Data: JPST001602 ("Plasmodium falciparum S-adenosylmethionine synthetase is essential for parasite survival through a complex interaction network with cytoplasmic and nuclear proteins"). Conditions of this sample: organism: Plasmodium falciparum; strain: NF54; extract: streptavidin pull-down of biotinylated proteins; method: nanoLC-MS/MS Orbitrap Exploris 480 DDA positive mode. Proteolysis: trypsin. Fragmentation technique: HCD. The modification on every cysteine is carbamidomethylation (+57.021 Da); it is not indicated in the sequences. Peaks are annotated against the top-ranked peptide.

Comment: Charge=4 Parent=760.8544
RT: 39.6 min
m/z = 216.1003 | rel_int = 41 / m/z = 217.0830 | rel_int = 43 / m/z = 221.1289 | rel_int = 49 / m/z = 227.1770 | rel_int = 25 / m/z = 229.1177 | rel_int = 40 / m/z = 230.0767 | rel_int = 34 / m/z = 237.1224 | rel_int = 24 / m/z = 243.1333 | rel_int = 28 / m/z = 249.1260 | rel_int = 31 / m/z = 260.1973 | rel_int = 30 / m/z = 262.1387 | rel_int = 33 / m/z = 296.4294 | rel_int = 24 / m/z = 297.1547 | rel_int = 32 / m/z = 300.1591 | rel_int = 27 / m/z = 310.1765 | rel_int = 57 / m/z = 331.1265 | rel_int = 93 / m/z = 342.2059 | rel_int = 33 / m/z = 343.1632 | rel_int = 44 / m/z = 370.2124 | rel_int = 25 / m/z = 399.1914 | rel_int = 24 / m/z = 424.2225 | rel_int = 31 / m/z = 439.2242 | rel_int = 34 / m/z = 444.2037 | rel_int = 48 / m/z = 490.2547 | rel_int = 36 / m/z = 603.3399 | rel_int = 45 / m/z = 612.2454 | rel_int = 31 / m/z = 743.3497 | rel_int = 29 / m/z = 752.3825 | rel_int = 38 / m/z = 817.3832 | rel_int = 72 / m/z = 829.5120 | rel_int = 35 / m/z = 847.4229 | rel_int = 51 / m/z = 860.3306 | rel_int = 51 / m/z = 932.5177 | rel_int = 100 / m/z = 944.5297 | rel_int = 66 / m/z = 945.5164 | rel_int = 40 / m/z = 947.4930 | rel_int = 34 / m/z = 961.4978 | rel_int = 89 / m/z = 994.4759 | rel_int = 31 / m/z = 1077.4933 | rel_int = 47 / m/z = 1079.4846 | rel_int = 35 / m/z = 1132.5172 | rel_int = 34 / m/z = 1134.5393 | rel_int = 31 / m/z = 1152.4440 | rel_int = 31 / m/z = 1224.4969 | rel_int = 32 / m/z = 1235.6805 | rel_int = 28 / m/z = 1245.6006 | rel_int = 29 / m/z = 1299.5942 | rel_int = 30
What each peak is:
331.13,b3
817.38,y6
310.18,y2
444.20,b4
1077.49,y17 2+
343.16,internal IND
217.08,b2
439.22,y3
1132.52,y9
1245.60,y10
Best match: DTNISNEINDEYHHLISDITYNEYK [probable, 90%]
Formula: C132H194N34O49
Calculated mass: 3039.3734 Da
Error: +5.0 ppm
Share of listed intensity explained: 26%
Backbone bonds with an ion: 9 of 24